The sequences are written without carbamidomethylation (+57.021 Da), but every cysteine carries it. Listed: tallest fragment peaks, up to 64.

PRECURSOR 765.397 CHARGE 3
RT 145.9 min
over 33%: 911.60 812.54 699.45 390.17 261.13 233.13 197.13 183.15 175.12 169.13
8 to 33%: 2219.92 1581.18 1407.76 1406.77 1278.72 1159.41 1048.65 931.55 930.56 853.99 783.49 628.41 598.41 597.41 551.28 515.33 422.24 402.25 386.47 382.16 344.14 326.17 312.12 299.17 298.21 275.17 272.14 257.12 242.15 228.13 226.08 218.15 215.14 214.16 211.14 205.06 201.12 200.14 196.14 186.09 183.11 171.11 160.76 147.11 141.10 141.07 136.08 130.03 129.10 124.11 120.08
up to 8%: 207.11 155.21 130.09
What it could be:
#1 M[Oxidation]LEEAANIEDNHVIAIILNR	99%
Elemental formula: C98H164N28O33S
Monoisotopic mass: 2293.1736 Da
Explained intensity: 46%
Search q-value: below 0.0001
Source protein: Undecaprenyl-phosphate 4-deoxy-4-formamido-L-arabinose transferase (arnC, B4ETL6)
Protein positions: 57-76
Protein's organism: Proteus mirabilis
Observed mass: 2293.169 Da
Residues the ladder does not order: M1-L2, E4-I8, E9-H12, L18-N19
Fragment matches: {"233.13": "a2+", "812.54": "y7+", "699.45": "y6+", "197.13": "b2-CH4SO+", "261.13": "b2+", "911.60": "y8+", "175.12": "y1+", "390.17": "b3+", "515.33": "y4+", "326.17": "b3-CH4SO+", "628.41": "y5+", "402.25": "y3+", "299.17": "internal ANI", "1406.77": "y12+", "257.12": "internal AAN", "272.14": "y2-NH3+", "298.21": "internal IAI"}

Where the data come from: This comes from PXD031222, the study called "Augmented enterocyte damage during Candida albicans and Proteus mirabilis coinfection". Species listed for the study: Candida albicans and Proteus mirabilis HI4320. The sample: strain: HI4320; medium: KBM cell culture medium; treatment: none (unconditioned medium); time: 5 h. The digesting enzyme was trypsin. The data come from Q Exactive HF.